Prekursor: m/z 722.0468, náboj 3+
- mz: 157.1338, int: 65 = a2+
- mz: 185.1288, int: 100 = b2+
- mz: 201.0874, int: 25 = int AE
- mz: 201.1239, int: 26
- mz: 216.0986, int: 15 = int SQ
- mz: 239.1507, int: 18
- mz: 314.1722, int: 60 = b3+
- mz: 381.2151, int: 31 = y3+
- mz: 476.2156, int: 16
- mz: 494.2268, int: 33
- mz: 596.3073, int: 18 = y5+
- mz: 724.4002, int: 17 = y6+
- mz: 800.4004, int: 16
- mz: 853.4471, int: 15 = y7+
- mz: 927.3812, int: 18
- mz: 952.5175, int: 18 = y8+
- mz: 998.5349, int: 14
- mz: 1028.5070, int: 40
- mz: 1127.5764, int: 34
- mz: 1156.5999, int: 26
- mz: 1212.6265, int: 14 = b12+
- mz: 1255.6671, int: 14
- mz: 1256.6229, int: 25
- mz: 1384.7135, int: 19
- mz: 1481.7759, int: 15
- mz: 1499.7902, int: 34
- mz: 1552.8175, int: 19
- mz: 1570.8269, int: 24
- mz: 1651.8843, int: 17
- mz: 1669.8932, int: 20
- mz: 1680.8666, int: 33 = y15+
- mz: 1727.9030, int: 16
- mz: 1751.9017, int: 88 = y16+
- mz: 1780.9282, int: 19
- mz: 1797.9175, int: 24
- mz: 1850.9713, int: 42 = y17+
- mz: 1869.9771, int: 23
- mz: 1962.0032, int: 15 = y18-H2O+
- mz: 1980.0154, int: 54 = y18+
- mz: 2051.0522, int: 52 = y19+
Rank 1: LAEVASEDRAAVVEKSQKAY [confident]
Elemental formula: C93H154N26O33
Calculated monoisotopic mass: 2163.1172 Da
Precursor error: +0.7 ppm
Explained intensity: 56%
Stretches of unproven order: S6-V12, S16-Q17, K18-Y20

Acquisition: Sample organism: Caenorhabditis elegans. Recorded for this sample: strain: syp-4::ha(ie29); gfp::cosa-1(meIs8); genotype: HA-tagged SYP-4, GFP-tagged COSA-1; material: meiotic nuclei from germline; time: young adult (48 hours after L1); medium: peptone-enriched nematode growth medium with E. coli OP50; treatment: bait: anti-HA antibody (SYP-4::HA); extract: anti-HA immunoprecipitation, in-gel digestion. The digest was prepared with chymotrypsin.